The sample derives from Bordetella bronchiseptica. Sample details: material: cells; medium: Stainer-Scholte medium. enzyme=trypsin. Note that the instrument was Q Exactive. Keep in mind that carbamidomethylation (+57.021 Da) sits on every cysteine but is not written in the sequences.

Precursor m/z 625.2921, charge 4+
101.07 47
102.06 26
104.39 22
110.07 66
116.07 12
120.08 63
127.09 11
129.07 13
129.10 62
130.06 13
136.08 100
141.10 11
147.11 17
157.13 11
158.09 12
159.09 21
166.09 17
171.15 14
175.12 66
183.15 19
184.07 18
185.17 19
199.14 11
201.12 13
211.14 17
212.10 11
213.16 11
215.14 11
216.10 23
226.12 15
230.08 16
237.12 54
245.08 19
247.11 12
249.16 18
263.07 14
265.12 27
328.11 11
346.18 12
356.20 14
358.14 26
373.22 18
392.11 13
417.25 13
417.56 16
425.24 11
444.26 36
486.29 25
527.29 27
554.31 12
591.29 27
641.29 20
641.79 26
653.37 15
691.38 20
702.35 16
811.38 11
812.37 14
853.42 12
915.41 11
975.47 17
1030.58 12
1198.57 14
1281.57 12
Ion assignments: y1 = 175.12, y3 = 417.25, y4 = 554.31, y5 = 653.37, y11 = 1198.57, b2 = 263.07, b3 = 392.11, y1-NH3 = 158.09, int GTG = 216.10, E immonium = 102.06, H immonium = 110.07, F immonium = 120.08, Y immonium = 136.08
Top hit: M(+15.99)DEVIYEEFKGTGNSEVHLER [90%]
Mods: oxidation on M1; Chemical formula: C107H164N28O39S; Calculated mass: 2497.1431 Da; Precursor mass error: -1.5 ppm; Backbone bonds with an ion: 7 of 20; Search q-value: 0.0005; Organism: Bordetella bronchiseptica